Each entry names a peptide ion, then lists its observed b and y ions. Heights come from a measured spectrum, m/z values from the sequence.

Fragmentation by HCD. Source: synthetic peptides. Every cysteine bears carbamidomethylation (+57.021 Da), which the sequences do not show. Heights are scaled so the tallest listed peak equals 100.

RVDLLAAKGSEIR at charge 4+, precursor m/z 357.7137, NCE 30
- 175.119 = 12% = y1
- 256.177 = 4% = b2
- 277.828 = 1% = y8^3
- 288.203 = 20% = y2
- 345.201 = 25% = y6^2
- 370.227 = 1% = b7^2
- 371.204 = 100% = b3
- 380.719 = 15% = y7^2
- 416.238 = 34% = y8^2
- 417.246 = 5% = y3
- 462.785 = 1% = b9^2
- 472.780 = 6% = y9^2
- 484.288 = 57% = b4
- 504.278 = 6% = y4
- 561.299 = 61% = y5
- 597.372 = 4% = b5
- 689.394 = 12% = y6
- 760.431 = 4% = y7
- 831.468 = 1% = y8

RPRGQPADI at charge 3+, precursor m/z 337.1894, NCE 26
- 132.102 = 11% = y1
- 234.146 = 1% = b4^2
- 247.129 = 3% = y2
- 254.161 = 1% = b2
- 298.175 = 27% = b5^2
- 346.701 = 4% = b6^2
- 382.220 = 14% = b7^2
- 410.262 = 1% = b3
- 439.733 = 100% = b8^2
- 467.284 = 1% = b4
- 595.342 = 1% = b5

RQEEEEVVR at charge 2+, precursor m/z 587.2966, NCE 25
- 175.119 = 100% = y1
- 285.167 = 9% = b2
- 373.256 = 36% = y3
- 414.210 = 12% = b3
- 502.298 = 30% = y4
- 631.341 = 14% = y5
- 672.295 = 41% = b5
- 760.384 = 32% = y6
- 801.337 = 62% = b6
- 900.406 = 46% = b7
- 999.474 = 77% = b8
- 1017.485 = 20% = y8

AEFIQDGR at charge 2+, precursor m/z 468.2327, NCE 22
- 201.087 = 61% = b2
- 232.140 = 8% = y2
- 294.659 = 3% = y5^2
- 347.167 = 13% = y3
- 348.155 = 34% = b3
- 368.193 = 52% = y6^2
- 432.714 = 5% = y7^2
- 461.239 = 7% = b4
- 475.226 = 68% = y4
- 588.310 = 46% = y5
- 589.298 = 22% = b5
- 735.378 = 100% = y6
- 864.421 = 2% = y7

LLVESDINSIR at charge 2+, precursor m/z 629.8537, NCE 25
- 175.119 = 4% = y1
- 227.175 = 77% = b2
- 288.203 = 2% = y2
- 326.244 = 16% = b3
- 375.235 = 3% = y3
- 455.286 = 8% = b4
- 467.235 = 1% = y8^2
- 489.278 = 11% = y4
- 516.770 = 28% = y9^2
- 542.318 = 1% = b5
- 573.312 = 7% = y10^2
- 602.362 = 9% = y5
- 657.345 = 4% = b6
- 717.389 = 14% = y6
- 804.421 = 54% = y7
- 933.464 = 80% = y8
- 1032.532 = 100% = y9
- 1145.616 = 5% = y10

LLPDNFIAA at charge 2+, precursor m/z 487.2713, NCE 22
- 161.092 = 100% = y2
- 227.175 = 57% = b2
- 700.366 = 74% = b6
- 747.367 = 43% = y7
- 813.451 = 38% = b7
- 884.488 = 21% = b8